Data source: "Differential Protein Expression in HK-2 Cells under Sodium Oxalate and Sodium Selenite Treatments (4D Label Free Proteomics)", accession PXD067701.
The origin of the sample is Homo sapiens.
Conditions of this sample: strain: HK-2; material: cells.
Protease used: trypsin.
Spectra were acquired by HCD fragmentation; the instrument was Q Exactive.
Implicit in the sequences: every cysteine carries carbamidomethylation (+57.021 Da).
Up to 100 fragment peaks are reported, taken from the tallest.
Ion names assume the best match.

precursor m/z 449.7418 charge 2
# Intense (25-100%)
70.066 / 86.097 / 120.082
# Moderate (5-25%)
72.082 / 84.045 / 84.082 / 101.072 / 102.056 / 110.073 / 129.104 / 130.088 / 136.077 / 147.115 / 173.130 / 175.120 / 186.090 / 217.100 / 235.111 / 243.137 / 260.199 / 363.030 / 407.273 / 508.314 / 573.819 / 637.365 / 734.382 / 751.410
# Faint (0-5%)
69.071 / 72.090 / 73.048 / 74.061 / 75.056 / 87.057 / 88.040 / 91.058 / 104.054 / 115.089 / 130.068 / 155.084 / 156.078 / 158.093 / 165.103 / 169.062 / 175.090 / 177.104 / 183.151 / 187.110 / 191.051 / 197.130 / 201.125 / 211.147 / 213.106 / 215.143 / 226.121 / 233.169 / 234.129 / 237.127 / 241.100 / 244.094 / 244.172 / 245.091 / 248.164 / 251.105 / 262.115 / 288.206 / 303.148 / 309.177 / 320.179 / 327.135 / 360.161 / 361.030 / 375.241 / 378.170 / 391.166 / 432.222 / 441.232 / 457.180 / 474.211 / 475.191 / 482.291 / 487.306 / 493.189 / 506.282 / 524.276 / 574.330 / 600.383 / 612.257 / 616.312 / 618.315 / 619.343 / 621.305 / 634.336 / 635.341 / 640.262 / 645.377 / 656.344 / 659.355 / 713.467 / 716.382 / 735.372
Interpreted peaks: immonium F (120.082); immonium L/I (86.097); y1-H2O (129.104); y1 (147.115); immonium K-NH3 (84.082); y1-NH3 (130.088); y6 (751.410); y2 (260.199); y5 (637.365); immonium E (102.056); y4 (508.314); y6-NH3 (734.382); immonium E-H2O (84.045); y3 (407.273); b2-NH3 (245.091); y5-H2O (619.343); ETF internal (378.170); ETF-H2O internal (360.161); immonium T (74.061); b4-H2O (474.211); immonium N (87.057); precursor-NH3²⁺ (441.232); b4-NH3 (475.191); a2 (234.129); NE internal (244.094); b3 (391.166)
Candidate sequences: {"FNETFLK": "99%"}
Mods: none | Formula: C43H63N9O12 | Calculated mass: 897.4596 Da | Explained intensity: 54% | Bonds covered: 6 of 6 | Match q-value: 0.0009 | From protein: N-alpha-acetyltransferase 15, NatA auxiliary subunit (NAA15, Q9BXJ9) | Location: 750-756 | Organism: Homo sapiens | Residues the ladder does not order: none